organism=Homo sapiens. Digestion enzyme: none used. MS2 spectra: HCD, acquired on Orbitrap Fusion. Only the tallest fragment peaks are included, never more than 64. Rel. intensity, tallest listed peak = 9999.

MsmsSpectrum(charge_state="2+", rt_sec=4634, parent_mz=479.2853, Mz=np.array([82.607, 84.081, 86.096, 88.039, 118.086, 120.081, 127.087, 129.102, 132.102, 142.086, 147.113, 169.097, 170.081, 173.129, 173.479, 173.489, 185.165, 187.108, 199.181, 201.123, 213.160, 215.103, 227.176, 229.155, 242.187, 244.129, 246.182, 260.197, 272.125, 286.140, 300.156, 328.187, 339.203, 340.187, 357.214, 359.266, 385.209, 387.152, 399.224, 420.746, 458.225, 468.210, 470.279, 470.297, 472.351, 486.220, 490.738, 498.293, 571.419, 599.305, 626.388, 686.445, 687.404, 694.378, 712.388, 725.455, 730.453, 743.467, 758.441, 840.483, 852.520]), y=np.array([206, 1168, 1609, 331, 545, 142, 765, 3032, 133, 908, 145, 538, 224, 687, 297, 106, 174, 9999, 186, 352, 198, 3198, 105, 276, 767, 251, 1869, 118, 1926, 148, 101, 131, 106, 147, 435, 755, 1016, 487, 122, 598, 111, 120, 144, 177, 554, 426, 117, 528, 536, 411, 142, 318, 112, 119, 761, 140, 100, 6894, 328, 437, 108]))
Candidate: DVGDVILKV (confident)
Modified residues: none | Calculated monoisotopic mass: 956.5542 Da | Precursor error: +1.9 ppm | Share of listed intensity explained: 78% | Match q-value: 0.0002
Ion assignments: 84.081 (imm. K-NH3); 86.096 (imm. L/I); 88.039 (a1); 118.086 (y1); 185.165 (int VI-CO); 187.108 (a2); 199.181 (int IL-CO); 213.160 (int VI); 215.103 (b2); 227.176 (int IL); 229.155 (y2-NH3); 242.187 (int LK); 244.129 (a3); 246.182 (y2); 272.125 (b3); 328.187 (int DVI); 359.266 (y3); 385.209 (int GDVI); 387.152 (b4); 420.746 (b8^2); 458.225 (a5); 468.210 (b5-H2O); 470.279 (p-H2O^2); 472.351 (y4); 486.220 (b5); 571.419 (y5); 599.305 (b6); 686.445 (y6); 694.378 (b7-H2O); 712.388 (b7); 725.455 (y7-H2O); 743.467 (y7); 840.483 (b8)